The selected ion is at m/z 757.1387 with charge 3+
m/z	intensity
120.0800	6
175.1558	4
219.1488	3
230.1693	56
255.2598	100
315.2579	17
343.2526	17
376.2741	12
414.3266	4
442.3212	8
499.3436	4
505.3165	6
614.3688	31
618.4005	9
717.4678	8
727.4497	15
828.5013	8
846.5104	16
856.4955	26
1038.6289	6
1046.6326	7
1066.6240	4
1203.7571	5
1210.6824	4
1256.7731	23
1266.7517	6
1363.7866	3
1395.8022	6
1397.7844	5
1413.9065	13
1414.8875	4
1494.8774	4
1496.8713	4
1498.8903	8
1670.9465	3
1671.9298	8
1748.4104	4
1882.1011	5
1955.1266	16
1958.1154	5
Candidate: unknown
Precursor neutral mass: 2268.394 Da

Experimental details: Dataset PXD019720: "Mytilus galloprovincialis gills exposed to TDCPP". The sample under study is from Mytilus galloprovincialis. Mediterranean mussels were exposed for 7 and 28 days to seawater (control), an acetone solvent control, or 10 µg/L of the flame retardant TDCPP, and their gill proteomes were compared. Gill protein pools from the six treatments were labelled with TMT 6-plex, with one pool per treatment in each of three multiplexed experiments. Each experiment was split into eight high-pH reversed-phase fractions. The sample: run type: fraction series; material: gills; mixed conditions: control, solvent control (acetone) and TDCPP 10 µg/L at 7 and 28 days; extract: high pH reversed-phase peptide fraction; fraction: fraction 5. Digestion enzyme: trypsin. Spectrometer: LTQ Orbitrap Elite.